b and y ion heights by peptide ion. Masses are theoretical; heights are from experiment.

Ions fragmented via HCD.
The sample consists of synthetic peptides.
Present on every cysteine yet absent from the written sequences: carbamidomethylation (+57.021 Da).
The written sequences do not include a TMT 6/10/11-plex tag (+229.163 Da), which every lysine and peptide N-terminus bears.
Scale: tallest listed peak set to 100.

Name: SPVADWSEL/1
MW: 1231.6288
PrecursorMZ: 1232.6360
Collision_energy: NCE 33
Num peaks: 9
317.202 44 b1+
414.255 3 b2+
513.323 31 b3+
584.361 23 b4+
699.387 100 b5+
885.467 21 b6+
916.441 10 y8+
972.499 13 b7+
1101.541 16 b8+

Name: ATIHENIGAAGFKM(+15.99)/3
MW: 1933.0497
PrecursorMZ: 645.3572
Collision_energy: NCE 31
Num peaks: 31
166.053 4 y1+
326.703 20 b4++
364.204 2 y4++
391.224 27 b5++
399.723 2 y5++
402.255 3 b2+
435.241 3 y6++
448.245 100 b6++
504.787 28 b7++
515.339 16 b3+
520.294 2 y8++
523.311 12 y2+
533.298 46 b8++
568.817 31 b9++
604.335 18 b10++
632.846 9 b11++
641.837 4 y10++
652.398 12 b4+
670.380 7 y3+
706.380 3 b12++
710.366 3 y11++
727.401 27 y4+
781.441 7 b5+
798.438 22 y5+
869.475 9 y6+
895.484 6 b6+
926.497 35 y7+
1008.568 2 b7+
1039.581 5 y8+
1136.626 4 b9+
1153.624 4 y9+

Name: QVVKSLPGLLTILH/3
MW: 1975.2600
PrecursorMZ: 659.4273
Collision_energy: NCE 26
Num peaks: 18
156.077 100 y1+
269.161 44 y2+
358.229 2 b1+
382.245 7 y3+
457.315 2 b4++
483.293 4 y4+
500.831 2 b5++
556.366 2 b3+
557.373 41 b6++
634.411 5 b8++
690.953 22 b9++
747.495 26 b10++
798.018 76 b11++
810.026 3 y13++
854.560 69 b12++
863.535 9 y8+
911.103 98 b13++
1113.740 4 b6+

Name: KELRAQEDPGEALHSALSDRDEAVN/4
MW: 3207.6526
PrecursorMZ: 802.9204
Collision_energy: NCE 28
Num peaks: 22
133.061 23 y1+
594.997 23 b12+++
632.691 8 b13+++
657.308 23 y12++
678.378 38 b14+++
707.388 31 b15+++
714.914 100 b8++
731.067 15 b16+++
768.762 15 b17+++
797.773 23 b18+++
831.737 8 y23+++
856.473 15 b11++
890.927 31 y17++
891.991 31 b12++
905.396 15 y8+
948.533 46 b13++
969.505 8 b22+++
993.184 23 b23+++
1018.480 8 y9+
1026.207 15 b24+++
1089.517 15 y10+
1176.549 23 y11+

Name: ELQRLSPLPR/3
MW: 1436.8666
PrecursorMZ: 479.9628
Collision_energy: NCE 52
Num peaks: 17
175.119 53 y1+
193.132 2 y3++
241.658 2 y4++
272.172 44 y2+
285.174 3 y5++
359.213 100 b1+
378.732 37 b4++
385.256 8 y3+
435.274 5 b5++
472.297 43 b2+
478.790 10 b6++
482.309 24 y4+
540.338 2 y9++
569.341 14 y5+
600.355 17 b3+
682.425 7 y6+
756.457 2 b4+

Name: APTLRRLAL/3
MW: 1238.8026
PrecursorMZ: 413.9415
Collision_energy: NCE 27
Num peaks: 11
132.102 100 y1+
203.139 40 y2+
301.207 88 b1+
371.258 24 y6++
384.750 16 b5++
462.801 24 b6++
470.309 48 y8++
472.324 32 y4+
499.308 68 b3+
554.861 16 b8++
612.392 64 b4+